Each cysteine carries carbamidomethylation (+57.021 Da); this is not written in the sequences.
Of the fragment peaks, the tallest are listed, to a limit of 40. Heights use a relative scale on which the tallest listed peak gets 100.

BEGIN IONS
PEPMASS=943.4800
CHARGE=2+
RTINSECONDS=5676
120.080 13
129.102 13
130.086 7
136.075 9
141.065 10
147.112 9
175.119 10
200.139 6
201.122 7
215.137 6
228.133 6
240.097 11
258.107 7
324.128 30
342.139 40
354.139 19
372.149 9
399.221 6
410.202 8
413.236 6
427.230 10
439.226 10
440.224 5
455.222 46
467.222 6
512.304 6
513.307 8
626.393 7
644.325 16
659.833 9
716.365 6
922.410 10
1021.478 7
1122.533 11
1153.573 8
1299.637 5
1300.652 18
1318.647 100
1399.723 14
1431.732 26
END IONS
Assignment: [Carbamyl]-PSNILPVTVYDQHGFR [99%]
Chemical formula: C85H128N24O25
Calculated mass: 1884.9482 Da
Share of listed intensity explained: 70%
From protein: ADP-ribosylation factor-binding protein GGA1 (GGA1, Q9UJY5)
Position in protein: 509-524
Measured neutral mass: 1884.945 Da
Order not fixed by the main ion series: S2-N3, P6-V7, Y10-D11, Q12-F15
Peak assignments: 120.080: immonium F | 136.075: immonium Y | 141.065: b1 | 175.119: y1 | 200.139: int(NI-CO) | 201.122: int(VT) | 228.133: int(NI) | 324.128: b3-H2O | 342.139: b3 | 427.230: a4 | 455.222: b4 | 644.325: y5 | 659.833: y11^2+ | 716.365: y12^2+ | 922.410: y7 | 1021.478: y8 | 1122.533: y9 | 1300.652: y11-H2O | 1318.647: y11 | 1431.732: y12

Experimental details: Sample species: Homo sapiens. Sample conditions: run type: fraction series; strain: HEK293; material: cells; dose: 1 mg peptide; fraction: 03. Peptides were produced with trypsin as the protease. The fragmentation method was HCD.